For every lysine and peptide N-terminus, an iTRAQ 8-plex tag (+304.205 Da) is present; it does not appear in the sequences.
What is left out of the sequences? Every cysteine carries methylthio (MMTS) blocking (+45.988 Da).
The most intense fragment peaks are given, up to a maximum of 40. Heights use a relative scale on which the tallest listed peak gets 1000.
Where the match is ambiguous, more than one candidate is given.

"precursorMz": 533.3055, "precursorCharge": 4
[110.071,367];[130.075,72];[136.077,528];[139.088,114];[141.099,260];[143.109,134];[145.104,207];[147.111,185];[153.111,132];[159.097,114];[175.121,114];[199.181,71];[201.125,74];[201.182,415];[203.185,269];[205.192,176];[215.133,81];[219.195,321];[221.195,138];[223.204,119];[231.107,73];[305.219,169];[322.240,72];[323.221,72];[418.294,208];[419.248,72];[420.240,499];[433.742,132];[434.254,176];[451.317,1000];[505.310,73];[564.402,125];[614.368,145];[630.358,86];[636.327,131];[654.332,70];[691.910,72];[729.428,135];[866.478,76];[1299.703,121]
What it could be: {"NNPVHLITEEDLK": "99%"}
Chemical formula: C80[13C]14H156N24[15N]2O29
Calculated mass: 2129.1942 Da
Mass error: -0.6 ppm
Intensity explained: 27%
Cleavages seen: 5 of 12
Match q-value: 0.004
Taxon: Homo sapiens
Precursor neutral mass: 2129.193 Da
Peak annotations: 451.32 y1, 564.40 y2, 630.36 b3, 729.43 b4, 866.48 b5, 433.74 b5^2, 505.31 a2, 110.07 imm(H)

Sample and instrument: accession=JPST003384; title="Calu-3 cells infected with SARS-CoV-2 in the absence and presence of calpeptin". organism=Homo sapiens. Sample details: strain: Calu-3; material: cells. Proteolysis: trypsin. What were the spectra measured on? TripleTOF 5600.